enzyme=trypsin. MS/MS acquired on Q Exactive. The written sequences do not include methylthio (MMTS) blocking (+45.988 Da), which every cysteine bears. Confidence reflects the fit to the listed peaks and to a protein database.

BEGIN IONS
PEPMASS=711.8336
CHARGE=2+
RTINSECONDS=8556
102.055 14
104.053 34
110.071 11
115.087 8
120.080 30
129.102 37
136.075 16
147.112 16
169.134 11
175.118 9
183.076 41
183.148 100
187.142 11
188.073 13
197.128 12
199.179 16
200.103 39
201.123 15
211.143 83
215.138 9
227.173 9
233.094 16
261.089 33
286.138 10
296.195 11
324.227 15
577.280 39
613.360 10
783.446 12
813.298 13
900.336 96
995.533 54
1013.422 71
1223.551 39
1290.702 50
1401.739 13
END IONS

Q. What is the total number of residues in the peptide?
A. Length: 13 residues.

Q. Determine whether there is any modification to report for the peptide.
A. Nope.

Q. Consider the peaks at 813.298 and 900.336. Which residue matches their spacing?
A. Delta = 87.038; match: serine (S) (residue mass 87.032).

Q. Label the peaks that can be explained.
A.
| m/z | ion |
|---|---|
| 129.102 | y1-H2O+ |
| 147.112 | y1+ |
| 183.076 | b2-NH3+ |
| 200.103 | b2+ |
| 324.227 | int PLI |
| 577.280 | y5+ |
| 813.298 | y7+ |
| 900.336 | y8+ |
| 1013.422 | y9+ |
| 1223.551 | y11+ |

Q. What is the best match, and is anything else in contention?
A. AQPLISSCPACLK (very high, 99%)

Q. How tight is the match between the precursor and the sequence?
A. Theory gives m/z 711.8342; the error is then -0.9 ppm.

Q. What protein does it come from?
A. NPC intracellular sterol transporter 1-related protein 1 (NCR1, Q12200), residues 91 to 103.

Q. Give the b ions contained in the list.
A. b2.

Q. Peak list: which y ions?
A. y1, y5, y7, y8, y9 and y11.